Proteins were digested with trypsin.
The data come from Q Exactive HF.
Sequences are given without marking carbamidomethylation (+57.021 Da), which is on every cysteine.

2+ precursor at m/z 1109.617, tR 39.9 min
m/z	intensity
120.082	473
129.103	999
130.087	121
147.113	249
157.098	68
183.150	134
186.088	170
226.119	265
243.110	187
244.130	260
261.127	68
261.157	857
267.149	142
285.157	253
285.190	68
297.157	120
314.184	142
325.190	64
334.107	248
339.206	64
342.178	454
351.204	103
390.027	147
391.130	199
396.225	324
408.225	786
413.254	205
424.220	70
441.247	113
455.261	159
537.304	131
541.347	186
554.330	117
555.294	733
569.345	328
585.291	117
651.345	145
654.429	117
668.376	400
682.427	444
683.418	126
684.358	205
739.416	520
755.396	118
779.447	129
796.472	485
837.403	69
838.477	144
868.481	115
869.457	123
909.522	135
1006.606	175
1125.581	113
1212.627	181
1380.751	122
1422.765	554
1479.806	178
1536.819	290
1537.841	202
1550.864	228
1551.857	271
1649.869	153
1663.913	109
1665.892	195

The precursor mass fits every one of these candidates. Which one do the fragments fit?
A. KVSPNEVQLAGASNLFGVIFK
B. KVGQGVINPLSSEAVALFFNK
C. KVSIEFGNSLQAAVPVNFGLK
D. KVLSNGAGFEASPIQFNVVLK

B
Looking at matched b and y ions, we get 1 for A, 23 for B, 1 for C and 1 for D.

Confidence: 0.99
Peaks accounted for: 120.082 (F immonium); 129.103 (y1-H2O); 130.087 (y1-NH3); 147.113 (y1); 157.098 (internal VG); 186.088 (internal GQ); 243.110 (internal GQG); 244.130 (y2-NH3); 261.157 (y2); 285.157 (internal VGQ); 285.190 (b3); 325.190 (internal INP); 342.178 (internal VGQG); 396.225 (b4-NH3); 408.225 (y3); 413.254 (b4); 541.347 (a6); 555.294 (y4); 569.345 (b6); 585.291 (internal PLSSEA); 651.345 (y5-NH3); 654.429 (a7); 668.376 (y5); 682.427 (b7); 739.416 (y6); 779.447 (b8-NH3); 796.472 (b8); 838.477 (y7); 909.522 (y8); 1006.606 (b10); 1125.581 (y10); 1212.627 (y11); 1380.751 (b14); 1422.765 (y13); 1479.806 (b15); 1536.819 (y14); 1550.864 (b16); 1551.857 (b16 isotope); 1649.869 (y15); 1663.913 (b17)